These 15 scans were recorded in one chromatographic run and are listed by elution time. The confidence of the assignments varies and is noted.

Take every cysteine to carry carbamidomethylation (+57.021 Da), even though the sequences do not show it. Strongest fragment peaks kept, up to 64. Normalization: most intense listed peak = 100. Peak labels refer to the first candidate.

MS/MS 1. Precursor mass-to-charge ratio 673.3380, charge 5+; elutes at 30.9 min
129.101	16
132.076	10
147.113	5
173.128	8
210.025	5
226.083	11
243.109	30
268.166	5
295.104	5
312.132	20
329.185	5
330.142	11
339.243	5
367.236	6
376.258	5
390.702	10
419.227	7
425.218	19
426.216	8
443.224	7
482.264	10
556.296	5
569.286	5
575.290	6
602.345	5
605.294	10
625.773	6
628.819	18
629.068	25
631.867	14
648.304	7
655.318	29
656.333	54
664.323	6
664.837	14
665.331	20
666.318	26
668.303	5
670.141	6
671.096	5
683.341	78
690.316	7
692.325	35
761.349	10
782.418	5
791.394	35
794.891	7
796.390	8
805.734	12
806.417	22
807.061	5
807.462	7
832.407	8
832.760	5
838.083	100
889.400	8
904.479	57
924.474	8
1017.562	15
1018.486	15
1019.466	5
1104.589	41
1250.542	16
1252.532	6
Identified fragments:
147.113  y_1
376.258  y_3
602.345  y_5
1250.542  y_10
625.773  y_10^2
794.891  y_13^2
805.734  y_20^3
838.083  y_21^3
268.166  b_3
367.236  b_4
482.264  b_5
683.341  b_7
129.101  y_1-18
665.331  b_7-18
666.318  b_7-17
339.243  a_4
Proposed sequence: PGLVDSNPAPPESQEKKPLKPCCACPETKK, probability 0.90
Formula: C143H236N40O47S3
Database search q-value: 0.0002
Taxon: Homo sapiens

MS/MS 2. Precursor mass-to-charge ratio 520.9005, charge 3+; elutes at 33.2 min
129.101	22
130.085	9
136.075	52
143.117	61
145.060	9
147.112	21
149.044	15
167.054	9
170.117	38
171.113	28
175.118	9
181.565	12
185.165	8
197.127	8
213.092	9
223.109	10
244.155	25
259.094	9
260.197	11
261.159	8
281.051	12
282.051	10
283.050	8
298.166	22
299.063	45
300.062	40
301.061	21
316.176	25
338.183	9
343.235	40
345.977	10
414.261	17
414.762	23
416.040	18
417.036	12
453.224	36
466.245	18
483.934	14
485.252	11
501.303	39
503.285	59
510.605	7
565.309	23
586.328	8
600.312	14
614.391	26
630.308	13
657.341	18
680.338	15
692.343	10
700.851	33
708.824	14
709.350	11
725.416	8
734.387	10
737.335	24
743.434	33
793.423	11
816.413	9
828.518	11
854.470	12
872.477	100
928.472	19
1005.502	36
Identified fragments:
175.118  y_1
338.183  y_2
466.245  y_3
565.309  y_4
680.338  y_5
793.423  y_6
1005.502  y_8
708.824  y_11^2
737.335  y_12^2
145.060  b_2
136.075  immonium Y
Proposed sequence: SGCNHPDLDVQYR, probability 0.99
Formula: C64H97N21O23S
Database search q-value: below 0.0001
Taxon: Homo sapiens

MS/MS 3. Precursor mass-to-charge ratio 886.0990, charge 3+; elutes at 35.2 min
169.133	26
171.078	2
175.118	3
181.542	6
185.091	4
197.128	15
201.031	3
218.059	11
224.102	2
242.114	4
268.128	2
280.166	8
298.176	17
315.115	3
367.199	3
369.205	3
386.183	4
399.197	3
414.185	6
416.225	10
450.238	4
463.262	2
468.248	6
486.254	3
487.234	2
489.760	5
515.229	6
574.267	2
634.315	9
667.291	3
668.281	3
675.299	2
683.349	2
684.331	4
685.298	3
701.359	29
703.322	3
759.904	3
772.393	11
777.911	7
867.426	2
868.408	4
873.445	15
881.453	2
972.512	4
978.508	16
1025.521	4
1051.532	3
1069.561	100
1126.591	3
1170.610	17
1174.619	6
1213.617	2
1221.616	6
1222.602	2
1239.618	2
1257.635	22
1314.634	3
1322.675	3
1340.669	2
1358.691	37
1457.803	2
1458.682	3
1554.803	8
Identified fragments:
881.453  y_9
978.508  y_10
489.760  y_10^2
1174.619  y_12
1358.691  y_14
772.393  y_16-17^2
171.078  b_2-18
242.114  b_3-18
Proposed sequence: TSAATSSTTSGSGTTPSPVPTTSTASVSK, probability 0.60; else something else, probability 0.40
Probable second peptide in the scan: GCPVTSTPVTAPSTPSGR, 2+, precursor 886.44. Ions: y_1 175.118, b_2 218.059, y_4 416.225, b_5 515.229, y_7 701.359, y_10 972.512, y_11 1069.561, y_12 1170.610, y_13 1257.635, y_16 1554.803

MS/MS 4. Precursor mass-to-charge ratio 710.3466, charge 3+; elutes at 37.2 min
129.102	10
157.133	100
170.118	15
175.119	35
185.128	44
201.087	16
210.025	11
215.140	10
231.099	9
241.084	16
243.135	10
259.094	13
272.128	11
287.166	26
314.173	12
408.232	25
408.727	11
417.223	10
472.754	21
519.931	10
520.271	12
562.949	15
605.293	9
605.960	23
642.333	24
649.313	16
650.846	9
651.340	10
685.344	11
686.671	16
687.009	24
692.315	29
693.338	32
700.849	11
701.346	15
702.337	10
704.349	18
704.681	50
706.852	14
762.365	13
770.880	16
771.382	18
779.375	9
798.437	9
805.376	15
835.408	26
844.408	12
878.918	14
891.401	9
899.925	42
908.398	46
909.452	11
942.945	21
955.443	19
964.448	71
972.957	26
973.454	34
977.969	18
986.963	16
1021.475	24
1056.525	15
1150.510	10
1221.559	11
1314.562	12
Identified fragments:
175.119  y_1
417.223  y_3
287.166  y_4^2
408.232  y_6^2
472.754  y_7^2
650.846  y_10^2
779.375  y_12^2
605.960  y_14^3
972.957  y_15^2
686.671  y_16^3
185.128  b_2
314.173  b_3
1314.562  b_11
977.969  b_16^2
685.344  y_5-17
798.437  y_6-17
1056.525  y_8-17
642.333  y_10-17^2
706.852  y_11-17^2
770.880  y_12-17^2
835.408  y_13-17^2
899.925  y_14-17^2
964.448  y_15-17^2
157.133  a_2
704.349  prec-18^3
704.681  prec-17^3
201.087  int(EA)
215.140  int(LE-28)
231.099  int(EE-28)
241.084  int(EE-18)
243.135  int(LE)
259.094  int(EE)
687.009  y_16^3 isotope
771.382  y_12-17^2 isotope
973.454  y_15^2 isotope
Proposed sequence: ALEEEQEAREELERQNR, probability 0.99
Formula: C85H141N29O35
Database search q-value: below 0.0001
Taxon: Homo sapiens

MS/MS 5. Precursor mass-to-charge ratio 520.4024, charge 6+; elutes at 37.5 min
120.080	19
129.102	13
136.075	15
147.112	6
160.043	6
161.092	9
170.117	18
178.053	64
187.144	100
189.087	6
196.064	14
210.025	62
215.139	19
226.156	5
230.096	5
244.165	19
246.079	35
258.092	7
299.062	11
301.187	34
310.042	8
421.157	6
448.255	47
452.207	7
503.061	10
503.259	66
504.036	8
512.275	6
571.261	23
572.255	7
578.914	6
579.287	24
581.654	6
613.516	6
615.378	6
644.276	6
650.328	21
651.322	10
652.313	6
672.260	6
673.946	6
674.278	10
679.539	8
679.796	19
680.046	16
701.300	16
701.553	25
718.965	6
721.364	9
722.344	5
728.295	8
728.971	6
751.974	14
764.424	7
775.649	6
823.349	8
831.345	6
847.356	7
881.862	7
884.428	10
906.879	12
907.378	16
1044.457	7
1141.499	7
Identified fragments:
147.112  y_1
244.165  y_2
301.187  y_3
448.255  y_4
579.287  y_5
650.328  y_6
721.364  y_7
884.428  y_8
1044.457  y_9
1141.499  y_10
571.261  y_10^2
906.879  y_15^2
215.139  b_2
823.349  b_22^3
129.102  y_1-18
187.144  a_2
120.080  immonium F
136.075  immonium Y
907.378  y_15^2 isotope
Proposed sequence: TLTSGGHAEHEGKPYCNHPCYAAMFGPK, probability 0.90
Formula: C135H197N39O41S3
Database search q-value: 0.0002
Taxon: Homo sapiens

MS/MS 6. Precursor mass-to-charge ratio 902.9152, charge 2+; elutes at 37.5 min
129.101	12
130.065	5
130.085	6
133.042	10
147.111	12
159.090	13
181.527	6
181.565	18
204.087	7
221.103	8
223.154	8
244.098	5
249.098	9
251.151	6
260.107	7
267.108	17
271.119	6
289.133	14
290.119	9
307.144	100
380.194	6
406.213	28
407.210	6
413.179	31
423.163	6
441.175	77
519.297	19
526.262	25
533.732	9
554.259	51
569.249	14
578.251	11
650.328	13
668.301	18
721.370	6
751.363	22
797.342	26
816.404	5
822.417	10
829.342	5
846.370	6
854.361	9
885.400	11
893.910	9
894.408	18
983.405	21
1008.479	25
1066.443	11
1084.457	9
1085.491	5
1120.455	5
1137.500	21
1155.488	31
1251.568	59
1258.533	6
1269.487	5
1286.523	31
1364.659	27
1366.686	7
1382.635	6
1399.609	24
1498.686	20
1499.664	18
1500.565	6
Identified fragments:
147.111  y_1
307.144  y_2
406.213  y_3
519.297  y_4
650.328  y_5
721.370  y_6
822.417  y_7
1008.479  y_9
1251.568  y_11
1364.659  y_12
751.363  y_13^2
441.175  b_4
554.259  b_5
668.301  b_6
797.342  b_7
854.361  b_8
983.405  b_9
1084.457  b_10
1155.488  b_11
578.251  b_11^2
1286.523  b_12
1399.609  b_13
1498.686  b_14
129.101  y_1-18
130.085  y_1-17
289.133  y_2-18
290.119  y_2-17
423.163  b_4-18
1066.443  b_10-18
533.732  b_10-18^2
1137.500  b_11-18
569.249  b_11-18^2
1269.487  b_12-17
413.179  a_4
526.262  a_5
1258.533  a_12
893.910  prec-18^2
894.408  prec-17^2
223.154  int(HI-28)
249.098  int(EH-18)
251.151  int(HI)
260.107  int(VC)
267.108  int(EH)
380.194  int(EHI)
133.042  immonium C(cam)
Proposed sequence: SSEHINEGETAMLVCK, probability 0.99
Formula: C73H121N21O28S2
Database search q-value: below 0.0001
Taxon: Homo sapiens

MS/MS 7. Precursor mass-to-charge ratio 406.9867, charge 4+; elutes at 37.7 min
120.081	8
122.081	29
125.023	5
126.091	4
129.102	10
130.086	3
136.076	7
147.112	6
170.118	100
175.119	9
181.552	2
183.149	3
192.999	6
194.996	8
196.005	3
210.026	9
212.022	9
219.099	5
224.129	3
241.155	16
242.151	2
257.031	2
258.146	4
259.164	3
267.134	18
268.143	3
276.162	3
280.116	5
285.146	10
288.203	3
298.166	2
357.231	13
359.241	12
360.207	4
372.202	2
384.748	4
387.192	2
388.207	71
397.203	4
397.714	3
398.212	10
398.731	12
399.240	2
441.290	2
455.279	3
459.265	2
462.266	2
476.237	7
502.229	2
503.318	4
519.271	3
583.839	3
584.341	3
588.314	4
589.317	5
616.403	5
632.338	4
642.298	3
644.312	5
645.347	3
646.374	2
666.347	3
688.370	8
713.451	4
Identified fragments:
175.119  y_1
459.265  y_4
588.314  y_5
455.279  b_7^2
583.839  b_9^2
584.341  b_9^2 isotope
Proposed sequence: RRLELQLQEVQGR, probability 0.90
Formula: C68H121N25O21
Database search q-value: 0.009
Taxon: Homo sapiens

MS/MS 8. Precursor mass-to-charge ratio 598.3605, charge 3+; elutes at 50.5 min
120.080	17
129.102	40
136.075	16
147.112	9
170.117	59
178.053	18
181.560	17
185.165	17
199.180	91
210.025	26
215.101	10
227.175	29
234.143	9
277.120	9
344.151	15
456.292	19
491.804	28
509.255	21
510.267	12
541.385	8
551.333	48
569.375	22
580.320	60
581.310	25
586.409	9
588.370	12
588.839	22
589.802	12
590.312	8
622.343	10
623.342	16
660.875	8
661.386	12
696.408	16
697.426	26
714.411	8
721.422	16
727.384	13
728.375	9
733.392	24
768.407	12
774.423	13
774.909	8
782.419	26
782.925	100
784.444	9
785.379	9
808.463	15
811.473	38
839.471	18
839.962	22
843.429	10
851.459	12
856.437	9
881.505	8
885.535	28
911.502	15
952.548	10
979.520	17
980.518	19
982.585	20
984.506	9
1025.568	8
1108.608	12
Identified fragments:
147.112  y_1
588.370  y_6
885.535  y_9
982.585  y_10
491.804  y_10^2
456.292  b_4
569.375  b_5
697.426  b_6
811.473  b_7
129.102  y_1-18
660.875  y_13-17^2
120.080  b_2-17^2
623.342  b_12-17^2
Proposed sequence: RVSLLQNPPTVGVATLK, probability 0.90
Formula: C80H141N23O23
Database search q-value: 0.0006
Taxon: Homo sapiens

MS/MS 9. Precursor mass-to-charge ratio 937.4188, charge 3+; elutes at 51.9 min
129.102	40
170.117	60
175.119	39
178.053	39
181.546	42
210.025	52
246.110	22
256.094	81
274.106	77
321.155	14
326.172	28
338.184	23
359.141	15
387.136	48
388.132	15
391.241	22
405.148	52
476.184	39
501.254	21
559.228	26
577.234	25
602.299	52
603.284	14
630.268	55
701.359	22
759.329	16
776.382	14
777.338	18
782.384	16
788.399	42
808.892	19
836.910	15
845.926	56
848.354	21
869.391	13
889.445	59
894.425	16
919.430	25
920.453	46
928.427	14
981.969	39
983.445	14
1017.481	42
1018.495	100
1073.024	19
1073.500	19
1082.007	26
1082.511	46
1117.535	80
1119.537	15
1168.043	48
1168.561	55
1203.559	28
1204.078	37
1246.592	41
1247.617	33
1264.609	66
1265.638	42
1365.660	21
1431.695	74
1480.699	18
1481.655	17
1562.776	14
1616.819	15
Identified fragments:
175.119  y_1
338.184  y_2
501.254  y_3
602.299  y_4
701.359  y_5
788.399  y_6
889.445  y_7
1018.495  y_8
1246.592  y_10
1431.695  y_12
1616.819  y_14
808.892  y_14^2
981.969  y_18^2
1017.481  y_19^2
1082.007  y_20^2
1117.535  y_21^2
1168.043  y_22^2
1203.559  y_23^2
274.106  b_3
405.148  b_4
476.184  b_5
577.234  b_6
848.354  b_9
321.155  y_2-17
1073.500  y_20-17^2
256.094  b_3-18
387.136  b_4-18
559.228  b_6-18
630.268  b_7-18
246.110  a_3
1082.511  y_20^2 isotope
Proposed sequence: [Acetyl]-SGSMATAEASGSDGKGQEVETSVTYYR, probability 0.99
Formula: C115H180N32O48S
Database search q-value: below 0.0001
Taxon: Homo sapiens

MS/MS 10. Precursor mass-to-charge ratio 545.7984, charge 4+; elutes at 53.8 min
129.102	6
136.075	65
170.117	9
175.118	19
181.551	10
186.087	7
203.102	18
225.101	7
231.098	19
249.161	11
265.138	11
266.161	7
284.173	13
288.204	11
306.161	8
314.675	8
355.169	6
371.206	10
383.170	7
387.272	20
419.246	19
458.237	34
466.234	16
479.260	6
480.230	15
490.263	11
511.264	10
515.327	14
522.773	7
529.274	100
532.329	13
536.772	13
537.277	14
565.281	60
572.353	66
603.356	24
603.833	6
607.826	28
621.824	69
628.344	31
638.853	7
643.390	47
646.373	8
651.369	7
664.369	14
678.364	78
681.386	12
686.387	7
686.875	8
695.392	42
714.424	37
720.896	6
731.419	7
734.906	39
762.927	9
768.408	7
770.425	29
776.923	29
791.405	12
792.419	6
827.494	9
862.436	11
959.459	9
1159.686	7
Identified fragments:
284.173  y_2
371.206  y_3
458.237  y_4
529.274  y_5
265.138  y_5^2
628.344  y_6
314.675  y_6^2
791.405  y_7
862.436  y_8
231.098  b_2
695.392  b_12^2
776.923  b_13^2
129.102  y_1-18
266.161  y_2-18
511.264  y_5-18
306.161  y_6-17^2
479.260  y_9-18^2
686.387  b_12-18^2
686.875  b_12-17^2
768.408  b_13-17^2
203.102  a_2
383.170  int(ASSH)
136.075  immonium Y
Proposed sequence: TENTKKVIQYLAYVASSHK, probability 0.90
Formula: C98H158N26O30
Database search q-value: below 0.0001
Taxon: Homo sapiens

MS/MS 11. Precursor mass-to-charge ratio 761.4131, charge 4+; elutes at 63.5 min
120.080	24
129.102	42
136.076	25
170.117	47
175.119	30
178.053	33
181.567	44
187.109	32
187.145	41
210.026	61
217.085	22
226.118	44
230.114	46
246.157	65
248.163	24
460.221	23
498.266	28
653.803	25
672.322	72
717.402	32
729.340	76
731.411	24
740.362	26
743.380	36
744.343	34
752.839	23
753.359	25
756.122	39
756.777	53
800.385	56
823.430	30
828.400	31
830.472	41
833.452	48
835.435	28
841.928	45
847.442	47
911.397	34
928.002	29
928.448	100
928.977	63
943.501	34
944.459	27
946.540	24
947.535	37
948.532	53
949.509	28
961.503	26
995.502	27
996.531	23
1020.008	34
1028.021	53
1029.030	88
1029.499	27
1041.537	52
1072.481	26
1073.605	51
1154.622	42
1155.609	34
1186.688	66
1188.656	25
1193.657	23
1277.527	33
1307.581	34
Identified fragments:
248.163  y_2
498.266  y_4
672.322  y_6
800.385  y_7
928.448  y_8
1041.537  y_9
1154.622  y_10
928.977  y_17^2
1073.605  b_11
1186.688  b_12
129.102  y_1-18
911.397  y_8-17
226.118  b_3-18
943.501  b_10-17
460.221  int(PFSQ)
120.080  immonium F
136.076  immonium Y
Proposed sequence: GSVLVNGHPVLLPFSQSGVLIQQSSSYTK, probability 0.90
Formula: C137H220N36O42
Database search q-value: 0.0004
Taxon: Homo sapiens

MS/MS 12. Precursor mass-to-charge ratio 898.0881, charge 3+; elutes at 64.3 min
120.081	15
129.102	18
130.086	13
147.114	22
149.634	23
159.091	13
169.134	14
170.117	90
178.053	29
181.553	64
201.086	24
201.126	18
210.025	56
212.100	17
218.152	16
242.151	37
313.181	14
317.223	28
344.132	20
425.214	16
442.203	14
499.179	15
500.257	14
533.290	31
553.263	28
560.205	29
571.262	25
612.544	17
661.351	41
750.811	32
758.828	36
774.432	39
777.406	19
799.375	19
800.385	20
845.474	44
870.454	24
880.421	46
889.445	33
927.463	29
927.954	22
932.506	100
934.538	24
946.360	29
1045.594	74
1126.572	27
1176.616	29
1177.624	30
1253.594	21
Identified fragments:
147.114  y_1
218.152  y_2
317.223  y_3
533.290  y_5
661.351  y_6
774.432  y_7
845.474  y_8
932.506  y_9
1045.594  y_10
1176.616  y_11
242.151  b_2
313.181  b_3
571.262  b_5
799.375  b_7
129.102  y_1-18
130.086  y_1-17
201.126  y_2-17
553.263  b_5-18
560.205  int(PMDTD)
1177.624  y_11 isotope
Proposed sequence: QLAEEPMDTDQGNSMLSAIQSEVAK, probability 0.99
Formula: C110H182N30O44S2
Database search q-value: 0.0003
Taxon: Homo sapiens

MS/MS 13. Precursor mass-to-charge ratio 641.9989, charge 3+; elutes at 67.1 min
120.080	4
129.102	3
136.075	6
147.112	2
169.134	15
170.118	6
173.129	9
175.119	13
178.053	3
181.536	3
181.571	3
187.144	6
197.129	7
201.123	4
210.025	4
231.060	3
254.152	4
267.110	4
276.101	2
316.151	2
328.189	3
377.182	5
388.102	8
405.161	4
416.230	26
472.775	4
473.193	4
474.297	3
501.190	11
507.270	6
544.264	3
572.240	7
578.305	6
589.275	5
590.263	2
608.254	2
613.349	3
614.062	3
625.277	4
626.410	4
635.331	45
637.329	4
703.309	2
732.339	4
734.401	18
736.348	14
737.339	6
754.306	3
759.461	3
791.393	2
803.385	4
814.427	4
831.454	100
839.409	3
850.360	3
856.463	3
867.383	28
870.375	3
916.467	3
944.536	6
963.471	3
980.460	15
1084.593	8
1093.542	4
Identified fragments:
175.119  y_1
507.270  y_4
578.305  y_5
635.331  y_6
734.401  y_7
831.454  y_8
416.230  y_8^2
944.536  y_9
472.775  y_9^2
589.275  b_5
736.348  b_6
867.383  b_7
980.460  b_8
1093.542  b_9
814.427  y_8-17
572.240  b_5-17
803.385  b_7-64
850.360  b_7-17
916.467  b_8-64
169.134  int(PV-28)
197.129  int(PV)
254.152  int(PVG)
276.101  int(M[Oxidation]Q)
120.080  immonium F
Proposed sequence: LAM[Oxidation]QEFMILPVGAANFR, probability 0.98
Formula: C87H138N22O23S2
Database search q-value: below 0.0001
Taxon: Homo sapiens

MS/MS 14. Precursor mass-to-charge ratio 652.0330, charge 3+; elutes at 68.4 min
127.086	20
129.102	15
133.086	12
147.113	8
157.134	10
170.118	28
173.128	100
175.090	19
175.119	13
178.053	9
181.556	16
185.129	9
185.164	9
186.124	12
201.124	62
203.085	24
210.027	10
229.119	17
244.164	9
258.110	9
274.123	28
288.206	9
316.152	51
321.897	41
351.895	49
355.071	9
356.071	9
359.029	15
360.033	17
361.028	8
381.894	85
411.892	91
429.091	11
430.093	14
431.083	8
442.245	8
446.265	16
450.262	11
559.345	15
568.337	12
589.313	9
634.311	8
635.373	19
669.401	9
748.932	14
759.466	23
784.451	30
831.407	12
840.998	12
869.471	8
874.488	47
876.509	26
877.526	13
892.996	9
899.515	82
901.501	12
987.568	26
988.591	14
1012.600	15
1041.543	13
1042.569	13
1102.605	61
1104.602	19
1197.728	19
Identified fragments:
175.119  y_1
899.515  y_7
450.262  y_7^2
1012.600  y_8
1197.728  y_10
748.932  y_13^2
784.451  y_14^2
840.998  y_15^2
876.509  y_16^2
203.085  b_2
274.123  b_3
175.090  a_2
258.110  int(ADA)
Proposed sequence: AMAIADALGKIPQTVLWR, probability 0.90
Formula: C89H148N24O23S
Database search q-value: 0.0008
Probable second peptide in the scan: SLDLDSIIAEVK, 2+, precursor 651.86. Ions: y_1 147.113, b_2 201.124, b_3 316.152, y_4 446.265, y_5 559.345, y_7 759.466, y_8 874.488, y_10 1102.605

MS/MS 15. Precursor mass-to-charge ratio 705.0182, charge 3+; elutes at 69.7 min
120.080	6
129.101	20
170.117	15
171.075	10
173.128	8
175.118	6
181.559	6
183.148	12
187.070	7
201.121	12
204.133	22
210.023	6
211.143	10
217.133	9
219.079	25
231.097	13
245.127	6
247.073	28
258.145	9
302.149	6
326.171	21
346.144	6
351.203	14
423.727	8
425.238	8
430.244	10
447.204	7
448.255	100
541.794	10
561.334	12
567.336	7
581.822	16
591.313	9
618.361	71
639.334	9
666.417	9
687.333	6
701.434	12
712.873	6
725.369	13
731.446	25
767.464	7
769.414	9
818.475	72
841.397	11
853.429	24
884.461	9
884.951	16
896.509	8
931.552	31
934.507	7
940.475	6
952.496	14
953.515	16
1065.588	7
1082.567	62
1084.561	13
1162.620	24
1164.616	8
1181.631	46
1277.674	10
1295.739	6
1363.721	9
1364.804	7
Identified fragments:
175.118  y_1
725.369  y_6
853.429  y_7
952.496  y_8
1065.588  y_9
1162.620  y_10
581.822  y_10^2
1277.674  y_11
639.334  y_11^2
712.873  y_12^2
769.414  y_13^2
884.461  y_15^2
247.073  b_2
346.144  b_3
326.171  y_5-17^2
219.079  a_2
425.238  int(DPLV)
120.080  immonium F
Proposed sequence: DMVTELFDPLVQGEVQHR, probability 0.99
Formula: C92H145N25O30S
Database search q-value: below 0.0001
Taxon: Homo sapiens

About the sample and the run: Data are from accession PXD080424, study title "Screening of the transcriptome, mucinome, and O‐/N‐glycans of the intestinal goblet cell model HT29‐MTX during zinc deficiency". Sample origin: Homo sapiens. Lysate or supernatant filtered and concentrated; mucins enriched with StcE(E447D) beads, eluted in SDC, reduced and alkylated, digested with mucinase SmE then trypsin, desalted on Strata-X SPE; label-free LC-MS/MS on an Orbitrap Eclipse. Protease used: trypsin. Acquisition details: instrument Orbitrap Eclipse, fragmentation HCD.